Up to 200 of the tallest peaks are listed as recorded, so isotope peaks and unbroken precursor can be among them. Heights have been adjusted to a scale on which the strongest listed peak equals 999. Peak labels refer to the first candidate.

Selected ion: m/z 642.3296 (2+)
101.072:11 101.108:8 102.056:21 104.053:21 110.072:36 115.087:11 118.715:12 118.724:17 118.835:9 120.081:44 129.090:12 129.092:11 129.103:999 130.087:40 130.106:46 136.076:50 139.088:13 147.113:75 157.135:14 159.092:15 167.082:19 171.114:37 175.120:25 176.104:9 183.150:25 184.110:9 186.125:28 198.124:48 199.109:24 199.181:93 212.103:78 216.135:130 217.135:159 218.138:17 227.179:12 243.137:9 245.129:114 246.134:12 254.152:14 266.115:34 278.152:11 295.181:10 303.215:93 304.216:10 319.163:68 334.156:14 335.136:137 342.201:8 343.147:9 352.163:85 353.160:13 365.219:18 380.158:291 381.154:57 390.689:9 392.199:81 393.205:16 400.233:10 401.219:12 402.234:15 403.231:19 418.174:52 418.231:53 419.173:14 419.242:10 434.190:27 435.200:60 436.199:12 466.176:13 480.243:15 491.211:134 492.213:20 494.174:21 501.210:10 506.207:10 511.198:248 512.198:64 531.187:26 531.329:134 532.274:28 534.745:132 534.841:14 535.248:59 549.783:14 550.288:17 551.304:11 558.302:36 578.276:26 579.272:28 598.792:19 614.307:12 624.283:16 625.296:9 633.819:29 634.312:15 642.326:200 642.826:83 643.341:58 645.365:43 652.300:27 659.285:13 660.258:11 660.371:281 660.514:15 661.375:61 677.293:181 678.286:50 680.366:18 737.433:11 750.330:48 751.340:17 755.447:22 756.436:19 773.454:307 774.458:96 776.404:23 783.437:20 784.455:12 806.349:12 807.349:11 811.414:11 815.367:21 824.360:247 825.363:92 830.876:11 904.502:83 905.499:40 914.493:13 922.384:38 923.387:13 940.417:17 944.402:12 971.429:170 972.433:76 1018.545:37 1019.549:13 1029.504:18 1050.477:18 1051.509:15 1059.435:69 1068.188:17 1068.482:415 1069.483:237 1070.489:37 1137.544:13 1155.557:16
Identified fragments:
y1-H2O: 129.103
y6: 773.454
b4: 380.158
y5: 660.371
b5: 511.198
precursor^2+: 642.326
y4: 531.329
y6 M+1: 774.458
y2: 303.215
a4: 352.163
precursor^2+ M+1: 642.826
y7: 904.502
y1: 147.113
b5 M+1: 512.198
y5 M+1: 661.375
y1-H2O M+1: 130.106
y1-NH3: 130.087
y7 M+1: 905.499
y8: 1018.545
y9^2+: 558.302
b3: 266.115
precursor-NH3^2+: 633.819
y6-H2O: 755.447
Imm-M: 104.053
Imm-E: 102.056
b5-NH3: 494.174
y6-NH3: 756.436
y9-NH3^2+ M+1: 550.288
b6: 624.283
y9-NH3^2+: 549.783
b10: 1137.544
y8 M+1: 1019.549
y3-NH3: 401.219
Imm-Q: 101.072
y2 M+1: 304.216
y3-H2O: 400.233
int PNM: 343.147
Imm-K: 101.108
Peptide: [-17.0265]-QGPNMLEIDRK
Reliability: almost certain, 99%
Modifications: cyclisation to pyroglutamate on the N-terminus
Error: +8.3 ppm
Explained intensity: 44%
Backbone bonds with an ion: 8 of 10
Source protein: Large ribosomal subunit protein mL38 (MRPL35, Q06678)
Neutral mass: 1282.645 Da

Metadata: Material from Saccharomyces cerevisiae was analysed. Sample details: material: mitochondria; genotype: wild type; method: Orbitrap Exploris 480, DDA positive mode. Proteolysis was carried out with trypsin. Dissociation method: HCD.